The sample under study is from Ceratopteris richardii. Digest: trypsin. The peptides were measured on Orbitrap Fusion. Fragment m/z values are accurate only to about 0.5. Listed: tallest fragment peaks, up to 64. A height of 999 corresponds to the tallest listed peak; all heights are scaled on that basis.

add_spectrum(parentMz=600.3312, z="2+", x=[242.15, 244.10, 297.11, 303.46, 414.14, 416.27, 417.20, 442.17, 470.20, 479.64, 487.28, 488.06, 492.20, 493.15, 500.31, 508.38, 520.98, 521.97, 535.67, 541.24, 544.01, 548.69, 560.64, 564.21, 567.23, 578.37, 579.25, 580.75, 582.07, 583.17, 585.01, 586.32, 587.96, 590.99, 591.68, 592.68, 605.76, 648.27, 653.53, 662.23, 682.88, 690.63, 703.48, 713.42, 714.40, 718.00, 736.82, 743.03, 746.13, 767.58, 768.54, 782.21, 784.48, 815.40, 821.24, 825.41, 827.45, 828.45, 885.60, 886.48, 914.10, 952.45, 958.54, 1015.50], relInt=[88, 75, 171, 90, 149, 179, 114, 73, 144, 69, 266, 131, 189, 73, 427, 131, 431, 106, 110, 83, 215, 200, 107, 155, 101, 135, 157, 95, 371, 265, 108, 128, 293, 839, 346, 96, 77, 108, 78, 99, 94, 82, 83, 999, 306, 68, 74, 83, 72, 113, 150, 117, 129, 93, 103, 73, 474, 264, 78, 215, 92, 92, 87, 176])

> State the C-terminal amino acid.
Arginine, R.

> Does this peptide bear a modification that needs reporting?
No, nothing to report.

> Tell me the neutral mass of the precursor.
1198.648 Da = 2 × (m/z − 1.00728).

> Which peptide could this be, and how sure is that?
LAGMNPSIIQR
Confidence: secure

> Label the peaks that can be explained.
b3 (242.15); y3 (416.27); b5-NH3 (470.20); y8++ (479.64); b5 (487.28); y9++ (508.38); y10++ (544.01); b6-NH3 (567.23); precursor-H2O++ (590.99); y6 (713.42); y6 isotope (714.40); b8 (784.48); y7 (827.45); y7 isotope (828.45); y8 (958.54); y9 (1015.50)

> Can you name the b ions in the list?
b3, b5 and b8.

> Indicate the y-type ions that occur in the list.
y3, y6, y7, y8, y9 and y10.

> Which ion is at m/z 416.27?
What appears at m/z 416.27 is y3, namely the last 3 residues (IQR), charge 1+.